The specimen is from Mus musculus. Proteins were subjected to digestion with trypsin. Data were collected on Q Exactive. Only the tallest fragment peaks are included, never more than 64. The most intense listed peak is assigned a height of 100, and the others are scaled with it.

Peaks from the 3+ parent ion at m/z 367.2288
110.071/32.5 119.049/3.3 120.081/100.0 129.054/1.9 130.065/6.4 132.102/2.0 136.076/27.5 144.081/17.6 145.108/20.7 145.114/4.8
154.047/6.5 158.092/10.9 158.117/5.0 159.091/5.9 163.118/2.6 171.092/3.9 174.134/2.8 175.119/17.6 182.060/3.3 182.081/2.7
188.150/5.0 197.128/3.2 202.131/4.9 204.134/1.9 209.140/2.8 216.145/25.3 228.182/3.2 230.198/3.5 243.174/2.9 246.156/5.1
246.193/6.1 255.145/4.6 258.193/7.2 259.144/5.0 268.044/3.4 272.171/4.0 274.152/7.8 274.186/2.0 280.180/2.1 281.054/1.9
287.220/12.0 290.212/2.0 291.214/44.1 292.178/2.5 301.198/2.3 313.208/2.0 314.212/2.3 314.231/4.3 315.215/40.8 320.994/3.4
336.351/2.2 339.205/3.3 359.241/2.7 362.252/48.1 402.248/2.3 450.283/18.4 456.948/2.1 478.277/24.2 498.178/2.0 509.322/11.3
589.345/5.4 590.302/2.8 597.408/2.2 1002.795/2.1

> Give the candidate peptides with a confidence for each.
[iTRAQ4plex]-AVYIFAK[iTRAQ4plex], strong, 95%

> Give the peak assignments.
- 291.214: y1
- 362.252: y2
- 509.322: y3
- 216.145: b1
- 315.215: b2
- 478.277: b3
- 274.186: y1-NH3
- 188.150: a1
- 287.220: a2
- 450.283: a3
- 120.081: Imm-F
- 136.076: Imm-Y
- 145.108: tag ion

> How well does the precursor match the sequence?
The calculated m/z is 367.2300, so the error is -3.2 ppm.